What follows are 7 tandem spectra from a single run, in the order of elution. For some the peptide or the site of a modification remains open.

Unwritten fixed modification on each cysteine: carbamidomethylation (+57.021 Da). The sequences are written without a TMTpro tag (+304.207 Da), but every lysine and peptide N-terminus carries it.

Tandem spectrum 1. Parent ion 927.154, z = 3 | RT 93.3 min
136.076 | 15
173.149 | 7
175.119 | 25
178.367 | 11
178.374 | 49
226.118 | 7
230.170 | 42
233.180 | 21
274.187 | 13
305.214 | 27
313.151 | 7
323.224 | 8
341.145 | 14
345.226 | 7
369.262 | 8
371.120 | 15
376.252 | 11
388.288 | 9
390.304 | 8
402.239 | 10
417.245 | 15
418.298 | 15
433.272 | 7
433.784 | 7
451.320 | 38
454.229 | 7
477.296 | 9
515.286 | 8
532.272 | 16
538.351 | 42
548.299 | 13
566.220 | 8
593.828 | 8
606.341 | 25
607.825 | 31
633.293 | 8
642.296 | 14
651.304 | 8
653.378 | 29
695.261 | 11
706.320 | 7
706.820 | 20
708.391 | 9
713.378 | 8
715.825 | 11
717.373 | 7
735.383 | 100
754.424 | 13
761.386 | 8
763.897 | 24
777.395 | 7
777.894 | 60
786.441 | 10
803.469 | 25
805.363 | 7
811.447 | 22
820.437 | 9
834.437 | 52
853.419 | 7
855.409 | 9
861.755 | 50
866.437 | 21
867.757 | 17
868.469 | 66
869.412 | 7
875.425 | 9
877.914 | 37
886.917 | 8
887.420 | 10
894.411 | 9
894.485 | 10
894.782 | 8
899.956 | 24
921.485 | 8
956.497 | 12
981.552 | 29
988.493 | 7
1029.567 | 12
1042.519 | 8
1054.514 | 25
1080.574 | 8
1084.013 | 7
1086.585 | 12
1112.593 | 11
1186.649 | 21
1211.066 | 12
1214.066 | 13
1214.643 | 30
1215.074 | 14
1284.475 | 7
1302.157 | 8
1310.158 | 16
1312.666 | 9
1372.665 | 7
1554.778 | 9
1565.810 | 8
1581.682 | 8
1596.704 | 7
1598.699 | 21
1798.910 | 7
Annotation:
451.320	y1
538.351	y2
653.378	y3
754.424	y4
811.447	y5
868.469	y6
981.552	y7
1112.593	y8
1565.810	y13
418.298	b1
803.469	b4
402.239	b4++
1029.567	b6
515.286	b6++
1086.585	b7
1214.643	b8
607.825	b8++
713.378	b11++
1554.778	b12
777.894	b12++
834.437	b13++
1798.910	b14
899.956	b14++
956.497	b15++
786.441	b4-NH3
390.304	a1
1186.649	a8
921.485	p-NH3+++
341.145	int. PGGE
454.229	int. PGGEL
305.214	whole tag
Peptide call: LNRDPEGQPGGELMLGGTDSK
How sure: 0.99
Monoisotopic mass: 2778.4467 Da | Share of listed intensity explained: 40% | Bonds covered: 15 of 20 | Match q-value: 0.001

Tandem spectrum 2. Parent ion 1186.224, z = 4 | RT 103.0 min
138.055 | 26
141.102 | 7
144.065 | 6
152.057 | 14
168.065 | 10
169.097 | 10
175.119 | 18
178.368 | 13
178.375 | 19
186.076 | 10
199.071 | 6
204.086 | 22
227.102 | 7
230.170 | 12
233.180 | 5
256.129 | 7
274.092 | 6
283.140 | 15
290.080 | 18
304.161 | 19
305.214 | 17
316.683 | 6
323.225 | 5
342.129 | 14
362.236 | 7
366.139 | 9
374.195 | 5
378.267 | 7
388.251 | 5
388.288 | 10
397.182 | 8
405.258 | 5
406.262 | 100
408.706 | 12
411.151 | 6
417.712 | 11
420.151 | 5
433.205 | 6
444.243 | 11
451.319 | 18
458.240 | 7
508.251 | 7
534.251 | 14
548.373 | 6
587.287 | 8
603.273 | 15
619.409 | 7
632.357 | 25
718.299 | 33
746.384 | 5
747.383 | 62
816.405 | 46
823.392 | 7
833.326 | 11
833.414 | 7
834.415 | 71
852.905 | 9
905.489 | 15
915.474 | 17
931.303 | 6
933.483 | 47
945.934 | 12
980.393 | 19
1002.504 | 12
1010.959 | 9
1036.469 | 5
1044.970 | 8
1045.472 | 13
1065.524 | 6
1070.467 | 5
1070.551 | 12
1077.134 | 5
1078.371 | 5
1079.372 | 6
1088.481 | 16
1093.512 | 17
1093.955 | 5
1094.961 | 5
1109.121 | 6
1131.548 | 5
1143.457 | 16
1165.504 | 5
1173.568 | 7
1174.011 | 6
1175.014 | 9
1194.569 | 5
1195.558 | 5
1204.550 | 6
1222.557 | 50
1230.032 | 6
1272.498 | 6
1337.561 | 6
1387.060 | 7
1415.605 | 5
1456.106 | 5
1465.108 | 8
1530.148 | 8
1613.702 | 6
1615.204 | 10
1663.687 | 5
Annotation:
175.119	y1
304.161	y2
433.205	y3
534.251	y4
931.303	y7
1078.371	y8
406.262	b1
632.357	b3
747.383	b4
834.415	b5
933.483	b6
1093.512	b7
1222.557	b8
603.273	y5-H3PO4
718.299	y6-H3PO4
833.326	y7-H3PO4
980.393	y8-H3PO4
1143.457	y9-H3PO4
1272.498	y10-H3PO4
852.905	y11-H3PO4++
945.934	y13-H3PO4++
1093.955	y15-H3PO4++
816.405	b5-H2O
915.474	b6-H2O
1204.550	b8-H2O
378.267	a1
905.489	a6
1065.524	a7
1194.569	a8
141.102	int. PA-CO
169.097	int. PA
227.102	int. PE
283.140	int. PAN
290.080	int. CE
342.129	int. PED
397.182	int. PANN
305.214	whole tag
1079.372	y8 isotope
Peptide call: TPEDSVCEPANNGVS[Phospho]EEEES[Phospho]EGEKEYFDDS[Phospho]TEER
How sure: 0.98
Monoisotopic mass: 4740.8634 Da | Share of listed intensity explained: 59% | Bonds covered: 13 of 33 | Protein's organism: Mus musculus

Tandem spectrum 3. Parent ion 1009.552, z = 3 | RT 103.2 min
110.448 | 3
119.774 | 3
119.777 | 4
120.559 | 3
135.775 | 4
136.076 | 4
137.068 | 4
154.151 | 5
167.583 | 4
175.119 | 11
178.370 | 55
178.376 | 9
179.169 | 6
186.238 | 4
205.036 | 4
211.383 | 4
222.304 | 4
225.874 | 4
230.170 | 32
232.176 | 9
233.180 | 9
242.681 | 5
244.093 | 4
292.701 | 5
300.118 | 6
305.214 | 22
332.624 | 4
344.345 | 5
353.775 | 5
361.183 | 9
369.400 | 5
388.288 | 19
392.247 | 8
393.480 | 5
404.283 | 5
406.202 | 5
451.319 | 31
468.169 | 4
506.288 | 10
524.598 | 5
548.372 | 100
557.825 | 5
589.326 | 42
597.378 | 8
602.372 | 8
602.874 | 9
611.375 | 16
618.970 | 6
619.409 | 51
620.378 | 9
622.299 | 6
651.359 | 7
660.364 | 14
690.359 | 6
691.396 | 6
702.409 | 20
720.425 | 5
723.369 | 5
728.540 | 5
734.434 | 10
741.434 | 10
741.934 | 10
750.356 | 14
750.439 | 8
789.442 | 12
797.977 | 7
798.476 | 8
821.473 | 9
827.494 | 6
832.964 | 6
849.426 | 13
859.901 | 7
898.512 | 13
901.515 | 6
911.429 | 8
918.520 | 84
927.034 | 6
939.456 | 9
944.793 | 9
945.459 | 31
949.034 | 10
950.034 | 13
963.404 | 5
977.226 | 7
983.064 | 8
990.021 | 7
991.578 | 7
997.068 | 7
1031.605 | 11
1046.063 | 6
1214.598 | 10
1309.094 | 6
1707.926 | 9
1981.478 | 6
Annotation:
451.319	y1
548.372	y2
619.409	y3
734.434	y4
821.473	y5
918.520	y6
1031.605	y7
392.247	b1
506.288	b2
720.425	b4
660.364	b6++
557.825	y8-H2O++
589.326	b3-H2O
702.409	b4-H2O
789.442	b5-H3PO4
611.375	b6-H3PO4++
651.359	b6-H2O++
741.434	b8-H3PO4++
797.977	b9-H3PO4++
898.512	b11-H3PO4++
949.034	b12-H3PO4++
1046.063	b13-NH3++
300.118	int. PSD
136.076	imm Y
305.214	whole tag
741.934	b8-H3PO4++ isotope
798.476	b9-H3PO4++ isotope
Peptide call: SNTIS[Phospho]KPYISNTLPSDAPK at M+1
How sure: 0.70
Alternatives: SNT[Phospho]ISKPYISNTLPSDAPK at M+1 [0.30]
The doubt is over which residue is modified.
Protein's organism: Mus musculus

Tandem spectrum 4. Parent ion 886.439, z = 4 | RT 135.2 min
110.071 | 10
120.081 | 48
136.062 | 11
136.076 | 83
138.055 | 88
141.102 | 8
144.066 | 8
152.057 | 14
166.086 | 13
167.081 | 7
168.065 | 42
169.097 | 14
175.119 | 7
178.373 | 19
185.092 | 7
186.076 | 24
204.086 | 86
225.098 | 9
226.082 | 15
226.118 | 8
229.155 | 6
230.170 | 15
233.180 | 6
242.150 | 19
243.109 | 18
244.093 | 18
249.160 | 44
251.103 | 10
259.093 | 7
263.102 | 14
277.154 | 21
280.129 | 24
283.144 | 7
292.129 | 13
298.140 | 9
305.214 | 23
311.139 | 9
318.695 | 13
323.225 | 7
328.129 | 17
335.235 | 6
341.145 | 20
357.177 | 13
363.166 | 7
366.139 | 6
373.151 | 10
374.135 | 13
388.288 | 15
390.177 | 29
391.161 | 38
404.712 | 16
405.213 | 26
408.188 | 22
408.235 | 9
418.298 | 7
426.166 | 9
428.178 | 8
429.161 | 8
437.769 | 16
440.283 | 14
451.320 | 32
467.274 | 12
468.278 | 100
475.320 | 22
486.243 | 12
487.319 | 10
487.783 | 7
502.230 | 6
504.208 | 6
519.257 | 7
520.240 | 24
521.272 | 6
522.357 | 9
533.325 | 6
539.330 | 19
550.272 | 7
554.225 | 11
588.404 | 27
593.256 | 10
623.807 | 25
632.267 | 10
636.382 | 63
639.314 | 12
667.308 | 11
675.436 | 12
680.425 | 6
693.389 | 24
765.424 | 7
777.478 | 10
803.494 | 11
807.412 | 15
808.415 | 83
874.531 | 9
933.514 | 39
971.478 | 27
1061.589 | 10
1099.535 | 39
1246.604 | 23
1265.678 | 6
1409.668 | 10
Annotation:
229.155	y2
539.330	y5
636.382	y6
318.695	y6++
765.424	y7
933.514	y9
475.320	b2
588.404	b3
675.436	b4
803.494	b5
1061.589	b8
1265.678	b10
120.081	imm F
305.214	whole tag
Peptide call: GLLSQNGSFGPS[Phospho]PVSGGECSPPLPAEPPGRPL
How sure: 0.50
Alternatives: GLLSQNGSFGPSPVSGGECS[Phospho]PPLPAEPPGRPL [0.35]; GLLSQNGSFGPSPVS[Phospho]GGECSPPLPAEPPGRPL [0.05]
The doubt is over which residue is modified.
Protein's organism: Mus musculus

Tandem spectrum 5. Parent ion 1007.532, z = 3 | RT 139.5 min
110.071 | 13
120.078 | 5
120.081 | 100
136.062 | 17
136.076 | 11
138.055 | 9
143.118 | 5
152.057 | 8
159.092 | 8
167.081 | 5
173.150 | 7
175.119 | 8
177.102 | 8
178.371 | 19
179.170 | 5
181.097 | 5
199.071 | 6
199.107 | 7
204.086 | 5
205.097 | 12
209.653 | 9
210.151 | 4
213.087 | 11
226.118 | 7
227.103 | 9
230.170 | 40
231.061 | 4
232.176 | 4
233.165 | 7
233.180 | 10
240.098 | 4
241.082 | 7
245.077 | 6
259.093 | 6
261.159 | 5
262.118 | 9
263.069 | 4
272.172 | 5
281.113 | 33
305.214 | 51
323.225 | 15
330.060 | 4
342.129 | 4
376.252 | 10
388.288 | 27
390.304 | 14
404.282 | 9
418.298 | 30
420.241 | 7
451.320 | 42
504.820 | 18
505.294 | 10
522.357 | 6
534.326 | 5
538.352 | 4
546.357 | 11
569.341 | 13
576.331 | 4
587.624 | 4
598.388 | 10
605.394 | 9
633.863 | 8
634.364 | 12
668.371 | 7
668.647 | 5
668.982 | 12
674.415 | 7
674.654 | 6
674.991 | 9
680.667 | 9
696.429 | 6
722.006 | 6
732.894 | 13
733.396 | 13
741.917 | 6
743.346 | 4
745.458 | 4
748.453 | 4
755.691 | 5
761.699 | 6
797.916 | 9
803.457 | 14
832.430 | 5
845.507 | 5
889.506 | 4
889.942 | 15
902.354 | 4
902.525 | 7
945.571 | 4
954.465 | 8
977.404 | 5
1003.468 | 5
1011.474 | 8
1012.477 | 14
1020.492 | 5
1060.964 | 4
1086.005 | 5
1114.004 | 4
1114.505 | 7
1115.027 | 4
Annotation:
451.320	y1
598.388	y2
745.458	y3
889.506	y5
418.298	b1
546.357	b2
674.415	b3
803.457	b4
902.525	b5
696.429	b7++
390.304	a1
120.081	imm F
305.214	whole tag
Peptide call: IQQEVGKLEDDTS[Phospho]GSFFK
How sure: 0.55
Alternatives: IQQEVGKLEDDT[Phospho]SGSFFK [0.40]
The doubt is over which residue is modified.
Protein's organism: Mus musculus

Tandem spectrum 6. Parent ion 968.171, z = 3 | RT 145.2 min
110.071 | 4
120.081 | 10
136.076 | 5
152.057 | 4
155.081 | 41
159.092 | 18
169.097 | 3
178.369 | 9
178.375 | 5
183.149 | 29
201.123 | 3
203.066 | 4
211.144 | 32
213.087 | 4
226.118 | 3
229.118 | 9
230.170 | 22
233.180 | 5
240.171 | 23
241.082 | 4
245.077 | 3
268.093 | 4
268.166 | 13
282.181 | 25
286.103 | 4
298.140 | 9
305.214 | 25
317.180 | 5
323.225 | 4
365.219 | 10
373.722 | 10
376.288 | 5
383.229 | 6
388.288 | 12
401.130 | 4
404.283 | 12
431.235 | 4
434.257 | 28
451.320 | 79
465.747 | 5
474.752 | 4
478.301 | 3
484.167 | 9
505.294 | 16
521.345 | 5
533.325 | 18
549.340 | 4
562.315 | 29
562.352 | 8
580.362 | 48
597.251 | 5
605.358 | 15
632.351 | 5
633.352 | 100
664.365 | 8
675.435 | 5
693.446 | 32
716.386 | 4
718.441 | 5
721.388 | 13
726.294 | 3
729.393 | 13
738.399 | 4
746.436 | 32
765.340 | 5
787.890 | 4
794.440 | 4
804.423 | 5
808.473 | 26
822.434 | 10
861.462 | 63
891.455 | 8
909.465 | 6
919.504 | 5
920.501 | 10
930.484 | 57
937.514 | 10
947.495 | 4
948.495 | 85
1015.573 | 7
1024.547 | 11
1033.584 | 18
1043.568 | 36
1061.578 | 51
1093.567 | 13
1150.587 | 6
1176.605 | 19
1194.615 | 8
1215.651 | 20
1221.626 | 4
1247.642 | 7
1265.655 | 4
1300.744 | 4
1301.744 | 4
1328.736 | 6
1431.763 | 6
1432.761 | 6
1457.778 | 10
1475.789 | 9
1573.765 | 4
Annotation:
451.320	y1
580.362	y2
693.446	y3
808.473	y4
937.514	y5
1024.547	y6
1573.765	y11
434.257	b1
505.294	b2
562.315	b3
633.352	b4
746.436	b5
861.462	b6
948.495	b7
1061.578	b8
1215.651	b10
1328.736	b11
562.352	y2-H2O
675.435	y3-H2O
919.504	y5-H2O
1093.567	y7-H3PO4
1194.615	y8-H3PO4
1265.655	y9-H3PO4
1475.789	y11-H3PO4
738.399	y11-H3PO4++
930.484	b7-H2O
1043.568	b8-H2O
605.358	a4
718.441	a5
920.501	a7
1033.584	a8
1300.744	a11
155.081	int. PG
183.149	int. LP-CO
201.123	int. SL
203.066	int. DS
211.144	int. LP
229.118	int. LD
245.077	int. ED
268.166	int. LPG
282.181	int. PLA
365.219	int. PGIP
383.229	int. PLAT
478.301	int. PGIPL
549.340	int. PGIPLA
305.214	whole tag
1301.744	a11 isotope
Peptide call: EAGALDSLPGIPLATS[Phospho]SEDLEK at M+1
How sure: 0.90
Alternatives: EAGALDSLPGIPLAT[Phospho]SSEDLEK at M+1 [0.05]
The doubt is over which residue is modified.
Monoisotopic mass: 2900.4917 Da | Share of listed intensity explained: 73% | Bonds covered: 16 of 21 | Protein's organism: Mus musculus

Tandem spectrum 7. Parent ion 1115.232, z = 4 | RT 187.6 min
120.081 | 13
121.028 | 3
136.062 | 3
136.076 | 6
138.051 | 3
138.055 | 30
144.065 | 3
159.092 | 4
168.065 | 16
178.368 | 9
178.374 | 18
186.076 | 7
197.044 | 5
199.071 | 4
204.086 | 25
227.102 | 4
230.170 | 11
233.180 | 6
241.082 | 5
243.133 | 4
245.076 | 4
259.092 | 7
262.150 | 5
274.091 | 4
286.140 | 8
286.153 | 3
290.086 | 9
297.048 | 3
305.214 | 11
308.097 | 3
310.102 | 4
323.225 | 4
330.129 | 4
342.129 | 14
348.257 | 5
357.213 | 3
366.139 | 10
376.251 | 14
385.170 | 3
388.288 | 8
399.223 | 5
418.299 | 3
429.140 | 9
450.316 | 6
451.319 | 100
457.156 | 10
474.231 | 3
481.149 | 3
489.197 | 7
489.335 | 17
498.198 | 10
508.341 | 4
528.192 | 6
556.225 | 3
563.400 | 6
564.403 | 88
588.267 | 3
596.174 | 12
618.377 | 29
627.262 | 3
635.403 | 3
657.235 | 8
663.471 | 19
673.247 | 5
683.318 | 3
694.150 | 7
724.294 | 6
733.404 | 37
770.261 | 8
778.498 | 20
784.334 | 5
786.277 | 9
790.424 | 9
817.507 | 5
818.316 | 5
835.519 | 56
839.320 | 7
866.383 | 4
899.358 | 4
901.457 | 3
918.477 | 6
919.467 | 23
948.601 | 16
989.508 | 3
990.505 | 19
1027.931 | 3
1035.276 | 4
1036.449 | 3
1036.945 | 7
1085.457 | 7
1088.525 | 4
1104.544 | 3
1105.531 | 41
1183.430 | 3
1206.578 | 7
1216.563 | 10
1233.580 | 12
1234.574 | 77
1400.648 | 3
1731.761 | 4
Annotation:
451.319	y1
564.403	y2
663.471	y3
778.498	y4
835.519	y5
948.601	y6
376.251	b1
489.335	b2
618.377	b3
918.477	b6
1104.544	b8
1233.580	b9
817.507	y5-H2O
901.457	b6-NH3
1216.563	b9-NH3
348.257	a1
286.140	int. LGD
330.129	int. VDD
342.129	int. DEP
399.223	int. LLGD
457.156	int. DPED
489.197	int. PEDF
588.267	int. PEDFV
694.150	int. PS[Phospho]FS[Phospho]D
120.081	imm F
305.214	whole tag
Peptide call: ALENGEADEPS[Phospho]FS[Phospho]DPEDFVDDVS[Phospho]EEELLGDVLK
How sure: 0.70

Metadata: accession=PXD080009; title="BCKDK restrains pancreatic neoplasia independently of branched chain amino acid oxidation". organism=Mus musculus. The sample: material: pancreas tissue; extract: phosphopeptide enrichment (Fe-NTA). Proteolysis was carried out with trypsin. MS/MS on Orbitrap Fusion Lumos, fragmentation by HCD.